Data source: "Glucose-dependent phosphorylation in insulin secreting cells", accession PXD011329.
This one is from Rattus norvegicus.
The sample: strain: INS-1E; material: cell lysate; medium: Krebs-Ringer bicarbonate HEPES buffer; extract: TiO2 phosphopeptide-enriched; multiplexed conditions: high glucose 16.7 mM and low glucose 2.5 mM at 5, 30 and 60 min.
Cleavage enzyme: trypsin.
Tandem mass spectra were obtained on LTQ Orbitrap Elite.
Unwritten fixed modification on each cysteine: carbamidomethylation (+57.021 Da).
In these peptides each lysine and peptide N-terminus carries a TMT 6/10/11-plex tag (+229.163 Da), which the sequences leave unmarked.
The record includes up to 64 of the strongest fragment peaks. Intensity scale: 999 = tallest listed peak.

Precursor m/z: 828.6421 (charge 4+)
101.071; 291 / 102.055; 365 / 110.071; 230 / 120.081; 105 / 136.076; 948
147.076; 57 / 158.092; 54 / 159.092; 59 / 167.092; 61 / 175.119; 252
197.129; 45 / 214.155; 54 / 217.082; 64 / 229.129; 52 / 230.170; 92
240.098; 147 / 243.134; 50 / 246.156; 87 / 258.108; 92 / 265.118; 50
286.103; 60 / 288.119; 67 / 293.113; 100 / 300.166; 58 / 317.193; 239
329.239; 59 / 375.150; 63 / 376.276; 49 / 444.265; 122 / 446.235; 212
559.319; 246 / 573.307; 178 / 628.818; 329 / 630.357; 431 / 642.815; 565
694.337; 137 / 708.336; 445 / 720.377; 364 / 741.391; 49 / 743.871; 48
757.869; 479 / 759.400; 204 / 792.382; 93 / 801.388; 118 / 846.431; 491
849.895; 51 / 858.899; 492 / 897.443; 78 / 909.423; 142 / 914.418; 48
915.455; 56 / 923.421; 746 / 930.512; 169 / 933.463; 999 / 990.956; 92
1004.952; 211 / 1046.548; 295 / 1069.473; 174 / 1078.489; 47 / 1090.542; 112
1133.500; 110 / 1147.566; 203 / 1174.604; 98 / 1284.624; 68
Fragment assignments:
175.119	y1
246.156	y2
317.193	y3
446.235	y4
559.319	y5
630.357	y6
759.400	y7
846.431	y8
933.463	y9
1046.548	y10
1174.604	y11
329.239	b1
444.265	b2
573.307	b3
720.377	b4
930.512	b6
1090.542	b7
1147.566	b8
1284.624	b9
642.815	b9^2
708.336	b10^2
757.869	b11^2
801.388	b12^2
858.899	b13^2
923.421	b14^2
1004.952	b15^2
1069.473	b16^2
1133.500	b17^2
158.092	y1-NH3
229.129	y2-NH3
300.166	y3-NH3
741.391	y7-H2O
915.455	y9-H2O
792.382	b12-H2O^2
849.895	b13-H2O^2
914.418	b14-H2O^2
217.082	SE internal
240.098	EQ-H2O internal
243.134	LE internal
258.108	EQ internal
265.118	EY-CO internal
288.119	SEA internal
293.113	EY internal
375.150	SSEA internal
101.071	imm(Q)
102.055	imm(E)
110.071	imm(H)
120.081	imm(F)
136.076	imm(Y)
230.170	whole tag
Proposed peptide: VDEFPLCGHMVSDEYEQLSSEALEAAR 0.99
Mods: only the fixed ones
Precursor error: +2.1 ppm
Share of listed intensity explained: 90%
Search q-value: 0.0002
Observed mass: 3310.539 Da
Order not fixed by the main ion series: P5-L6